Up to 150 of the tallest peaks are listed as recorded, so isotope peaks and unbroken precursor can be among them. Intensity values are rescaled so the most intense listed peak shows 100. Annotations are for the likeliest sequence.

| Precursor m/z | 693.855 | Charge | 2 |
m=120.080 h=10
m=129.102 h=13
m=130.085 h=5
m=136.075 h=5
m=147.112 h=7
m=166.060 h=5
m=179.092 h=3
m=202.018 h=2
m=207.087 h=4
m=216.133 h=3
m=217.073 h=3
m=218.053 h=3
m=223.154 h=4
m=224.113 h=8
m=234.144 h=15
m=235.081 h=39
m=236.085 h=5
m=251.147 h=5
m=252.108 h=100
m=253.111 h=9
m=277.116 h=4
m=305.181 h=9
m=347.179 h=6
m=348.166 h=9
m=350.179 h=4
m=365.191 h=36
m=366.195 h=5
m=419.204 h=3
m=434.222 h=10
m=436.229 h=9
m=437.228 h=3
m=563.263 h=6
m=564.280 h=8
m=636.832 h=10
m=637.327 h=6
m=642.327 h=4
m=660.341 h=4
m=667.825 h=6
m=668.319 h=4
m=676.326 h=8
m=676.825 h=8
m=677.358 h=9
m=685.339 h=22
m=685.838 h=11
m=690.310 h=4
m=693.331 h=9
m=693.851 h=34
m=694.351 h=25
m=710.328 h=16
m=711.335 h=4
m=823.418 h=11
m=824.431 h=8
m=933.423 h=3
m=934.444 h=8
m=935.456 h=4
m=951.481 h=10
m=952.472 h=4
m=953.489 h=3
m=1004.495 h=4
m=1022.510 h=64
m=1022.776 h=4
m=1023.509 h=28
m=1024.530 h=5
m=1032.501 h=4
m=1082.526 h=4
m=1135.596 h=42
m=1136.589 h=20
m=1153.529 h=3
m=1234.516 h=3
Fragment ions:
252.108	b2
1022.510	y9
1135.596	y10
235.081	b2-NH3
365.191	b3
693.851	precursor^2+
1023.509	y9 iso1
694.351	precursor^2+ iso1
685.339	precursor-NH3^2+
1136.589	y10 iso1
710.328	y6
234.144	y2
129.102	y1-H2O
685.838	precursor-NH3^2+ iso1
823.418	y7
951.481	y8
120.080	imm. F
434.222	y4
636.832	y11^2+
253.111	b2 iso1
436.229	b4
348.166	b3-NH3
305.181	y3
564.280	b5
224.113	a2
934.444	y8-NH3
147.112	y1
563.263	y5
347.179	b3-H2O
251.147	internal-HI
130.085	y1-NH3
366.195	b3 iso1
236.085	b2-NH3 iso1
1082.526	b9
660.341	b6-NH3
223.154	internal-HI-CO
935.456	y8-NH3 iso1
711.335	y6 iso1
1004.495	y9-H2O
277.116	internal-FE
437.228	b4 iso1
953.489	b8
419.204	b4-NH3
216.133	y2-H2O
Plausible peptides:
- NHIAQLFEEASK - 0.99
Intensity explained: 84%
Backbone bonds with an ion: 11 of 11
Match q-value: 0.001
Protein: Guanyl-specific ribonuclease pgl-1 (pgl-1, Q9TZQ3)
Protein's organism: Caenorhabditis elegans
Neutral mass: 1385.695 Da
Peptide ends: one end was not made by the enzyme
Stretches of unproven order: none

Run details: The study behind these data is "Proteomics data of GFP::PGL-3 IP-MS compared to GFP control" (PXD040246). The sample was obtained from Caenorhabditis elegans. The sample: material: embryos; treatment: heat stress (26 °C); extract: GFP-Trap immunoprecipitation. Proteins were proteolysed with trypsin. Instrument: Orbitrap Exploris 480, HCD.